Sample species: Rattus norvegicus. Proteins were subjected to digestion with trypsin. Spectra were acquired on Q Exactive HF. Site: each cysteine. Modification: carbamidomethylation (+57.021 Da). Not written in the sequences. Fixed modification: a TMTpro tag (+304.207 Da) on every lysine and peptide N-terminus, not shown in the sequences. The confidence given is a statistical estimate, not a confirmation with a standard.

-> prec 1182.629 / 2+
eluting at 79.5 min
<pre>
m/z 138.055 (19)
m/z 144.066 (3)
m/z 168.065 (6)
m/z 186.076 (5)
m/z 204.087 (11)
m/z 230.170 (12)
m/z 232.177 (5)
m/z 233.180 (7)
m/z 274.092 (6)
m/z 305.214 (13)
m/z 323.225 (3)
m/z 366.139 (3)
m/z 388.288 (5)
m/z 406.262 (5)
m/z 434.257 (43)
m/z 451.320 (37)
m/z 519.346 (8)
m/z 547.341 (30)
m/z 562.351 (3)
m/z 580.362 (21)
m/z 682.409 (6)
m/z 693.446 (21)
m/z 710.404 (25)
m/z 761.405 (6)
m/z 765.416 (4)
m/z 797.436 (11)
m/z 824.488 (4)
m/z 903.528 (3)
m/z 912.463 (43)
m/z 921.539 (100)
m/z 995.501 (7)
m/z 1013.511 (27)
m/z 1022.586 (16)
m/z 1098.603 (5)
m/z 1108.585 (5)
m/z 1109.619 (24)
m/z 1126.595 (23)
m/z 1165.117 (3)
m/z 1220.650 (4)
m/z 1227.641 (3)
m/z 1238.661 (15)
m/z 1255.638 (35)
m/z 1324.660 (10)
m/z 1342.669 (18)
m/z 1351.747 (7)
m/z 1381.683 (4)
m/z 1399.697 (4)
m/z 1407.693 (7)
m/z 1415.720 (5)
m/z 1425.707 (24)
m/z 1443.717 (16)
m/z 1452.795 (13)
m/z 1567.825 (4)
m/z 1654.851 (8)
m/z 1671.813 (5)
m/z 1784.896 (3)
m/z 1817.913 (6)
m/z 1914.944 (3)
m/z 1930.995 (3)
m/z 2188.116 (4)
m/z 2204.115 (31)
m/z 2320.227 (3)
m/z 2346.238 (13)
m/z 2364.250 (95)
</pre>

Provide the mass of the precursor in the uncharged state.
A neutral mass of 2363.243 Da follows from (m/z − 1.00728) × 2.

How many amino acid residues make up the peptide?
15 residues.

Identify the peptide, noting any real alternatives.
EIYSDTLESTPMLEK
P(correct): 99%
Other possibilities: none

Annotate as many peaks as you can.
921.54 -> y5, 2364.25 -> precursor, 912.46 -> b5, 434.26 -> b1, 451.32 -> y1, 1255.64 -> b8, 547.34 -> b2, 1013.51 -> b6, 710.40 -> b3, 1109.62 -> y7, 1425.71 -> b10-18, 1126.60 -> b7, 580.36 -> y2, 693.45 -> y3, 1342.67 -> b9, 1443.72 -> b10, 1022.59 -> y6, 1238.66 -> y8, 1452.80 -> y10, 305.21 -> intact tag, 797.44 -> b4, 1324.66 -> b9-18, 1654.85 -> y12, 519.35 -> a2, 1351.75 -> y9, 995.50 -> b6-18, 1817.91 -> y13, 682.41 -> a3, 1671.81 -> b12, 406.26 -> a1, 1108.59 -> b7-18, 1098.60 -> a7, 1415.72 -> a10, 1220.65 -> y8-18, 1567.83 -> y11, 824.49 -> y4, 903.53 -> y5-18, 1227.64 -> a8, 1784.90 -> b13, 1931.00 -> y14, 562.35 -> y2-18

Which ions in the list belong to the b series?
b1, b2, b3, b4, b5, b6, b7, b8, b9, b10, b12 and b13.

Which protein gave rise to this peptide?
Inositol polyphosphate-5-phosphatase A (Inpp5a, D3ZZX1), residues 134 to 148.

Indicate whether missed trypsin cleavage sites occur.
The peptide contains none.

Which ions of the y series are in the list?
y1, y2, y3, y4, y5, y6, y7, y8, y9, y10, y11, y12, y13 and y14.